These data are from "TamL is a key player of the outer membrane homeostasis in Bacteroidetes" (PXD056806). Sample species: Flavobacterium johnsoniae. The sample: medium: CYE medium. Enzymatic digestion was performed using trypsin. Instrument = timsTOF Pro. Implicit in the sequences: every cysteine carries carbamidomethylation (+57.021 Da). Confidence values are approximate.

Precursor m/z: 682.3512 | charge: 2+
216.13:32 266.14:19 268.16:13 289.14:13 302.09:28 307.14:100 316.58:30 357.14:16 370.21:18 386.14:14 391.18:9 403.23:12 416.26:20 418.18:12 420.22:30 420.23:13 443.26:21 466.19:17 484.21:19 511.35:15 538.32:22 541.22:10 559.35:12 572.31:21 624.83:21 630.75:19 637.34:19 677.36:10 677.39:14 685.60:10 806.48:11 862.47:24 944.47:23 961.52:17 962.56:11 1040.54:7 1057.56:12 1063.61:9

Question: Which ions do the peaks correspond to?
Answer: 307.14 y2 +CK; 420.22 y3 +I; 677.36 y6 +GTV; 403.23 y7++ +K; 862.47 y8 +G; 624.83 y12++; 302.09 b3 +DGE; 944.47 b10; 1057.56 b11 +I; 484.21 b5-H2O; 541.22 b6-H2O; 1040.54 b11-NH3

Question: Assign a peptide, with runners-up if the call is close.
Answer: DGETVGKGTVICK - secure

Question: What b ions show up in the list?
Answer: b3, b10 and b11.